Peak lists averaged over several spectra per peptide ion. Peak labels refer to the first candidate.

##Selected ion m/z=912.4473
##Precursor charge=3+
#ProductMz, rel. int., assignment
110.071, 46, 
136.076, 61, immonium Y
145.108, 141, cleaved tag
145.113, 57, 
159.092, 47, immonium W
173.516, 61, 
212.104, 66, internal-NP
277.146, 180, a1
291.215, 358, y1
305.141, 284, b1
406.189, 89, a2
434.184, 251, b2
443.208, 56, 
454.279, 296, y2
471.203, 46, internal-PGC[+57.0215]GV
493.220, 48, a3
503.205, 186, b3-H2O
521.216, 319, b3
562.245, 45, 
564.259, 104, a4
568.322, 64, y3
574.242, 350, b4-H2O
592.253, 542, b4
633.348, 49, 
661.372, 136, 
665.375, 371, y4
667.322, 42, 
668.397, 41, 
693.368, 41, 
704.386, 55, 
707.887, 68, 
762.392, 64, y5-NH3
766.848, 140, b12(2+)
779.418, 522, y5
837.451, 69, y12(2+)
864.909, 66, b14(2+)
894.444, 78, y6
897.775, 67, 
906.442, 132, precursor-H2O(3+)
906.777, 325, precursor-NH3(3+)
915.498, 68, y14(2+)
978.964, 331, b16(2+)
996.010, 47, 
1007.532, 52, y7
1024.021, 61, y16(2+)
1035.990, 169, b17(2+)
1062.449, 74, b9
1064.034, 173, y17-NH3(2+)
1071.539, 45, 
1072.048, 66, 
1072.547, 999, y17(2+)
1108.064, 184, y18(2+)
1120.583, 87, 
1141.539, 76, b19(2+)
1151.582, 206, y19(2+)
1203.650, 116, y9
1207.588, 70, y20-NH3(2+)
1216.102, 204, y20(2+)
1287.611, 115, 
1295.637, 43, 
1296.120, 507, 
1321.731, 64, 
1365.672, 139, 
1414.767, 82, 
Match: [+144.1021]-C[+57.0215]ESAPGC[+57.0215]GVWQRPVIDNPNYK[+144.1021] - very high, 99%
PTMs: an iTRAQ 4-plex tag on the N-terminus, carbamidomethylation on C1, carbamidomethylation on C7 and an iTRAQ 4-plex tag on K21; Molecular formula: C113[13C]6H183N33[15N]2O35S2; Calculated monoisotopic mass: 2734.3199 Da; Explained intensity: 80%; Backbone bonds with an ion: 15 of 20; Residues whose order the peaks leave open: G6-C7, G8-V9, W10-R12, P13-V14

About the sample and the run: Sample origin: Plasmodium falciparum. Peptide fragmentation: HCD.